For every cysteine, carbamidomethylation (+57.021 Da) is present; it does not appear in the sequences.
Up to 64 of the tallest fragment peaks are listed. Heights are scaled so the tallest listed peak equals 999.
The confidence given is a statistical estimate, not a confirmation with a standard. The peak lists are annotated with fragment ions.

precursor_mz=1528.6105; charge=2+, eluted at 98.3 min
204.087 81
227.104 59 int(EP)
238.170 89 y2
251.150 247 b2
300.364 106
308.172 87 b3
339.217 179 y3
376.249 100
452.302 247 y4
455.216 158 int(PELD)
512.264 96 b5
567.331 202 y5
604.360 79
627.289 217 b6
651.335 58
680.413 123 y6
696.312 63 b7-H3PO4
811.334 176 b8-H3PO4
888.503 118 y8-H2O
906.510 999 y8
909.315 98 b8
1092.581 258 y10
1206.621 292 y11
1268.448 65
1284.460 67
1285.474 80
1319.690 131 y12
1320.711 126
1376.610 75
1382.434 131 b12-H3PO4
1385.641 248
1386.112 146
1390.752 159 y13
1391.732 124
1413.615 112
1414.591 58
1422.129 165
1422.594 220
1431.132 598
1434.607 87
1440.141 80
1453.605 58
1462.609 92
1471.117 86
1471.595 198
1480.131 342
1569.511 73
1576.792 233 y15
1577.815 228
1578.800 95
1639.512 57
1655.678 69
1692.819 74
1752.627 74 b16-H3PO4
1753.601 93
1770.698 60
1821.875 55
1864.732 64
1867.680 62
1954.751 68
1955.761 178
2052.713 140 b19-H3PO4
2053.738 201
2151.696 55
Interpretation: LHGGFDS[+79.9663]DCS[+79.9663]EDGEALNGEPELDLTSK[+4.0251]
Est. probability: 99%
Modifications: phosphorylation on S7, phosphorylation on S10 and a SILAC label on K27 | Elemental formula: C119H180[2H]4N32O56P2S | Calculated mass: 3055.1981 Da | Bonds covered: 16 of 26 | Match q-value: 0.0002 | Precursor neutral mass: 3055.206 Da | Residues the ladder does not order: L1-H2, G4-F5, S7-D8, C9-D12, G13-E14, G18-E19, P20-E21, S26-K27

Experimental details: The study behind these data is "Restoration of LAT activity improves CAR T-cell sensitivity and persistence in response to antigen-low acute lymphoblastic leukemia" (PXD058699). Source organism: Homo sapiens. The sample: strain: Jurkat (CD22BBz CAR clone) co-incubated with NALM6; material: cells; time: 15 min co-incubation; extract: phosphopeptides (TiO2 and Fe-NTA enrichment); fraction: high pH fraction 6. Peptides were generated by digestion with trypsin. Tandem mass spectra were obtained on Q Exactive HF-X by means of HCD fragmentation.